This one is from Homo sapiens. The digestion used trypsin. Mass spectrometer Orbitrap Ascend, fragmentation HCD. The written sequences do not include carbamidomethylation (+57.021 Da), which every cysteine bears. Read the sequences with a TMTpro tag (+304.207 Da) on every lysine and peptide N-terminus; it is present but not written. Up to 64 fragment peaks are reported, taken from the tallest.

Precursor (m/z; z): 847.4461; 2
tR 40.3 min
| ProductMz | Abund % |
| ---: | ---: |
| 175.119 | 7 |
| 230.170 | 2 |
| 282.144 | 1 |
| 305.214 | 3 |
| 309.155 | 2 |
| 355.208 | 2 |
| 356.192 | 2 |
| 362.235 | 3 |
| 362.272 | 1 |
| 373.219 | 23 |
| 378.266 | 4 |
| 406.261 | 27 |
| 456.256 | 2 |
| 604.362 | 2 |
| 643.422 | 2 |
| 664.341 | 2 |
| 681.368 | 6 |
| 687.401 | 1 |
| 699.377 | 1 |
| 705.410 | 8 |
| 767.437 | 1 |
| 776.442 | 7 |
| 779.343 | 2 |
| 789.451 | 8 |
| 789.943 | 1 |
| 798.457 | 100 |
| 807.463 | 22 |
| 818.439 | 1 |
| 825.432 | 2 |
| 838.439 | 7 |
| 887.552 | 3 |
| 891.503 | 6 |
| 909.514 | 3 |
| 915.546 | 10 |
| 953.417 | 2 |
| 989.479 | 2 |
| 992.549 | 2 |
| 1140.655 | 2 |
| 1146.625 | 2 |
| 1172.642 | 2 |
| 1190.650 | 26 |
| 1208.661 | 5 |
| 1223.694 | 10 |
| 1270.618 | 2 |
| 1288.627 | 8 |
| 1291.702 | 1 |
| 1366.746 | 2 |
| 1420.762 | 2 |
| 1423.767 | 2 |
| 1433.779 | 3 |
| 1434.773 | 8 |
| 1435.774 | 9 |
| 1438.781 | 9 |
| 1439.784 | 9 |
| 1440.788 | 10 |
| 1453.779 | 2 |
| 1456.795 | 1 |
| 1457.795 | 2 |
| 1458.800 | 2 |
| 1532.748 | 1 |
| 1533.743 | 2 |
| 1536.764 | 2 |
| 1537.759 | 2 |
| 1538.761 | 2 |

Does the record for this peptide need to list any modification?
Yes. What should be reported: phosphorylation on T9.

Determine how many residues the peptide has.
A total of 12 residues.

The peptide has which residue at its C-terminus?
Arginine, symbol R.

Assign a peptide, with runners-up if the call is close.
TPTTPLPQT(ph)PTR
Certainty: confident, 99%

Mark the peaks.
ion	m/z
y1	175.119
cleaved tag	305.214
y3-H2O	355.208
y3-NH3	356.192
y3	373.219
a1	378.266
b1	406.261
y4-H3PO4	456.256
b3	604.362
y6-H3PO4	681.368
b4-H2O	687.401
b4	705.410
y6	779.343
p-H3PO4 2+	798.457
p-H2O 2+	838.439
a6	887.552
y8-H3PO4	891.503
b6	915.546
y8	989.479
y9-H3PO4	992.549
b8	1140.655
y11-H3PO4	1190.650
b9-H3PO4	1223.694
y11-H2O	1270.618
y11	1288.627

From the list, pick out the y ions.
y1, y3, y6, y8 and y11.

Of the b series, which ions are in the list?
b1, b3, b4, b6 and b8.